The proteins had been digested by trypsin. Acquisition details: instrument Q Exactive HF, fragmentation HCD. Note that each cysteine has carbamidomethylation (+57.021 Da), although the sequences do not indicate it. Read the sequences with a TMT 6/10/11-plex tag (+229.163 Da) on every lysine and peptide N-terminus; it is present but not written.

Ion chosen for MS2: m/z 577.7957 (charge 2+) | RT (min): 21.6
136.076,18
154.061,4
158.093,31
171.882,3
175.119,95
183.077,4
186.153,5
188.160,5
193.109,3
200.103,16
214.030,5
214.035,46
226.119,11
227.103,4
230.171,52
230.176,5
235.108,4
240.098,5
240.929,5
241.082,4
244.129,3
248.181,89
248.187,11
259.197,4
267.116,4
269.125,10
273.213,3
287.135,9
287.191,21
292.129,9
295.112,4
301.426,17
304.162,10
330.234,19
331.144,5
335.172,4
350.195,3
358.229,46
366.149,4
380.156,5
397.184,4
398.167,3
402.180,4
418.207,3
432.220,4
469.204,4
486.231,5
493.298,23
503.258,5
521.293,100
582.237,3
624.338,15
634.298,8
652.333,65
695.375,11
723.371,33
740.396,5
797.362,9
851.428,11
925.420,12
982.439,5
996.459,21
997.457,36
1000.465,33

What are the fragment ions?
175.119 y1 | 304.162 y2 | 432.220 y3 | 503.258 y4 | 634.298 y5 | 797.362 y6 | 287.191 b1 | 358.229 b2 | 521.293 b3 | 652.333 b4 | 723.371 b5 | 851.428 b6 | 158.093 y1-NH3 | 287.135 y2-NH3 | 486.231 y4-NH3 | 259.197 a1 | 330.234 a2 | 493.298 a3 | 624.338 a4 | 695.375 a5 | 200.103 int AQ | 235.108 int AY | 267.116 int YM-CO | 295.112 int YM | 331.144 int MAQ | 366.149 int AYM | 136.076 imm(Y) | 230.171 cleaved tag

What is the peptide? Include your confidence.
GAYMAQER
Conf.: confident

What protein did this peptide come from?
Proline dehydrogenase 1, mitochondrial (Prodh, Q9WU79), residues 443 to 450.

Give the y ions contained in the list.
y1, y2, y3, y4, y5 and y6.

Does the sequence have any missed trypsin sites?
No site was missed.